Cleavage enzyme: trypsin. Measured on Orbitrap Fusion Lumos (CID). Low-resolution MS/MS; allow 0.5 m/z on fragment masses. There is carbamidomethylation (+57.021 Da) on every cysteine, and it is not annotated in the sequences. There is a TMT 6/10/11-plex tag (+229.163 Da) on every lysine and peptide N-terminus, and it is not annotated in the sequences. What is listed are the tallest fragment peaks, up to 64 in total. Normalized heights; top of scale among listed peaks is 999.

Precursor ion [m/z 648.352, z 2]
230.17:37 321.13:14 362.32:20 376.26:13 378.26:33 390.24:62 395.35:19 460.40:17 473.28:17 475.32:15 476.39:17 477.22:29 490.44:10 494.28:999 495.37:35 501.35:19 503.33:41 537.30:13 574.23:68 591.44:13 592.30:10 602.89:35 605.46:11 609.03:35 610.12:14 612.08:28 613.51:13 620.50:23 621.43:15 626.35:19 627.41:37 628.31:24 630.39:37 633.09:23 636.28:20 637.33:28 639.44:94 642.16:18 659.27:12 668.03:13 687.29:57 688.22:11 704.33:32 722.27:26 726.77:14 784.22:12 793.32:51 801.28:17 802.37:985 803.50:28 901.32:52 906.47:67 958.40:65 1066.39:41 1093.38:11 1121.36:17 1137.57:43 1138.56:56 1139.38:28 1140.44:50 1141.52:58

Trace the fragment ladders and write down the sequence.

At charge 2+, a precursor m/z of 648.352 gives a neutral mass of 1294.689 Da.

Here is the y series, read from the C-terminus and starting from water plus a proton (19.018):
y? 494.28: +475.26 = an unread stretch
y? 722.27: +227.99 = a gap (could be D + L/I, or E + V, or M + P, or N + N, in either order)
y? 793.32: +71.05 = A
y? 906.47: +113.15 = L/I
Spacing between the final y ion and MH+: 389.23 = C(+57.02) with the terminal +229.16

The b-ion series, read from the N-terminus, with a start of 1.007 (one proton):
b1 390.24: +389.23 = C(+57.02) with the terminal +229.16
b2 503.33: +113.09 = L/I
b3 574.23: +70.90 = A
b4 687.29: +113.06 = L/I
b5 802.37: +115.08 = D
b6 901.32: +98.95 = V
b7 958.40: +57.08 = G
Final b -> MH+ less water: 319.29 = a gap (could be R + Y, in either order)

That gives CLALDVG[319.29 Da]; these steps do not settle the rest. L is written for L/I.

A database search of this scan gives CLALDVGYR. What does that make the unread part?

319.29 Da is YR, whose residues add up to 319.164.
Its calculated mass is 1294.691 Da, and the precursor gives 1294.689.

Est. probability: 99%
Interpreted peaks: 494.28 (y(4)), 722.27 (y(6)), 793.32 (y(7)), 906.47 (y(8)), 390.24 (b(1)), 503.33 (b(2)), 574.23 (b(3)), 687.29 (b(4)), 802.37 (b(5)), 901.32 (b(6)), 958.40 (b(7)), 477.22 (y(4)-NH3), 704.33 (y(6)-H2O), 639.44 (prec-H2O++), 495.37 (y(4) isotope), 688.22 (b(4) isotope), 803.50 (b(5) isotope)